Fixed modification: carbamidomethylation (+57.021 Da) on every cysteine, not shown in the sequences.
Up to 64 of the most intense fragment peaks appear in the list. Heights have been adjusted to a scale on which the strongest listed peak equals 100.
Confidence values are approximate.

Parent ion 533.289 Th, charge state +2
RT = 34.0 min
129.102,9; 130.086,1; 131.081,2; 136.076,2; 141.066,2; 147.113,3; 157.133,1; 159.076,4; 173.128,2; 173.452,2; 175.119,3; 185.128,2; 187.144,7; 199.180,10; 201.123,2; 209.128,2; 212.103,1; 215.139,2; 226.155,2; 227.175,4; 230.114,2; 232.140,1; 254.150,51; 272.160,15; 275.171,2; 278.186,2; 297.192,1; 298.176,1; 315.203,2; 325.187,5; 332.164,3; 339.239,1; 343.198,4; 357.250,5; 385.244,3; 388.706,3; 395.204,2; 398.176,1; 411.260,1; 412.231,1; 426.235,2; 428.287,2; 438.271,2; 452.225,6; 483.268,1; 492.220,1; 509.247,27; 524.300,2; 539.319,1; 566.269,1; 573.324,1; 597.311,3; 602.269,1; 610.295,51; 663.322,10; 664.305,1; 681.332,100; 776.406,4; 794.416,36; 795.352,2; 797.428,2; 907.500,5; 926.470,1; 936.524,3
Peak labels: 175.119 is y1 +R, 232.140 is y2 +G, 395.204 is y3 +Y, 452.225 is y4 +G, 509.247 is y5 +G, 610.295 is y6 +T, 681.332 is y7 +A, 794.416 is y8 +I, 907.500 is y9 +L, 159.076 is b2 +GT, 272.160 is b3 +L, 385.244 is b4 +I, 492.220 is y5-17, 663.322 is y7-18, 664.305 is y7-17, 332.164 is y7-18^2, 776.406 is y8-18, 388.706 is y8-18^2, 141.066 is b2-18, 254.150 is b3-18, 438.271 is b5-18, 539.319 is b6-18, 131.081 is a2, 357.250 is a4, 157.133 is IA-28 internal, 185.128 is IA internal, 187.144 is TL-28 internal, 199.180 is LI-28 internal, 212.103 is ATG-18 internal, 215.139 is TL internal, 227.175 is LI internal, 230.114 is ATG internal, 343.198 is IATG internal, 136.076 is imm(Y)
Putative peptide: GTLIATGGYGR (prob. 99%)
Mods: none; Monoisotopic mass: 1064.5615 Da; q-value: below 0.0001; Protein: Fumarate reductase flavoprotein subunit (frdA, A0AA86AJI6); Protein positions: 211-221; Observed mass: 1064.563 Da

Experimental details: Organisms in this study: Sulfurospirillum multivorans and Sulfurospirillum cavolei NBRC 109482. The sample: material: cells; extract: crude extract, short SDS gel cleanup. The proteins were cleaved with trypsin. Fragment spectra were generated by HCD and measured on Orbitrap Fusion.